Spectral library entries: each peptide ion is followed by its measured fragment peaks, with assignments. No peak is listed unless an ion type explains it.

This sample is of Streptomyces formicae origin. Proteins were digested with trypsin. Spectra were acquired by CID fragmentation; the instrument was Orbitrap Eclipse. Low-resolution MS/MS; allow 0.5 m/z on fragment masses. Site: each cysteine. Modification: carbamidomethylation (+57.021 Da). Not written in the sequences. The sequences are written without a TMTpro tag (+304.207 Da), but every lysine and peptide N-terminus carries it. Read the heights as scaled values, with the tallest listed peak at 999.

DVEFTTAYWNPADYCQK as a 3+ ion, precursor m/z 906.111
1531.69  395 = b10+
1418.61  364 = b9+ M+1
1417.64  373 = b9+
1300.59  425 = y8+ M+1
1299.62  461 = y8+
1231.60  616 = b8+
1186.55  886 = y7+ M+1
1185.55  999 = y7+
1168.49  141 = y7-NH3+
1167.47  115 = y7-H2O+
1068.54  619 = b7+
1018.54  199 = y5+ M+1
1017.47  293 = y5+
997.47  137 = b6+
989.94  332 = b14++
824.95  147 = y10++
815.27  176 = b11++
743.76  140 = y9++
740.46  302 = y3+ M+1
739.41  623 = y3+
709.37  390 = b9++
650.33  325 = y8++
648.32  155 = b3+
616.73  384 = b8++
593.31  636 = y7++
579.38  329 = y2+
562.40  124 = y2-NH3+
534.77  242 = b7++
451.25  400 = y1+
Conf.: 0.99

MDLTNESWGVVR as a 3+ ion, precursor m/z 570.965
1095.42  77 = b7+
1078.45  106 = b7-H2O+ M+1
1077.50  140 = b7-H2O+
1008.42  60 = b6+
946.41  107 = y8+
879.38  83 = b5+
833.42  55 = y7+ M+1
832.46  165 = y7+
769.08  323 = b11++
766.39  90 = b4+ M+1
765.38  462 = b4+
719.30  316 = b10++
704.39  171 = y6+ M+1
703.40  618 = y6+
669.82  324 = b9++
664.39  376 = b3+
641.27  78 = b8++
632.33  618 = b8-H2O++
617.33  165 = y5+ M+1
616.36  727 = y5+
551.26  118 = b2+
548.27  468 = b7++
539.23  97 = b7-H2O++
524.29  122 = y9++
504.73  708 = b6++
495.71  109 = b6-H2O++
473.71  250 = y8++
464.76  137 = y8-H2O++
440.21  100 = b5++
431.19  337 = y4+ M+1
430.25  999 = y4+
373.20  237 = y3+
274.14  264 = y2+
175.09  62 = y1+
Conf.: 0.99

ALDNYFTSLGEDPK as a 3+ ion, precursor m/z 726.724
1129.55  163 = b7+
1028.47  125 = b6+
881.46  75 = b5+
850.43  156 = y5+ M+1
849.39  401 = y5+
815.92  178 = b12++
806.90  88 = b12-H2O++
792.38  173 = y4+
758.35  159 = b11++
700.42  138 = b4-H2O+
693.79  228 = b10++
665.33  176 = b9++
663.35  369 = y3+
656.32  807 = b9-H2O++
599.81  235 = b8-H2O++
565.33  158 = b7++
549.28  215 = y2+ M+1
548.35  999 = y2+
452.23  64 = y1+ M+1
451.30  174 = y1+
274.65  128 = y2++
Conf.: 0.99

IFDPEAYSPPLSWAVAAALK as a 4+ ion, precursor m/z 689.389
1227.55  146 = b8+
1140.53  74 = b7+
1051.54  61 = b17-H2O++
977.53  224 = b6+
906.42  71 = b5+
889.43  88 = y14++ or b5-NH3+
807.95  201 = y13++
764.41  478 = y12++
755.47  52 = y12-H2O++
706.45  55 = y4+
680.45  296 = b3+
636.43  66 = y3+ M+1
635.40  177 = y3+
614.34  879 = b8++
570.84  546 = b7++
564.41  425 = y2+
489.26  307 = b6++
452.32  134 = y1+ M+1
451.33  999 = y1+
Conf.: 0.99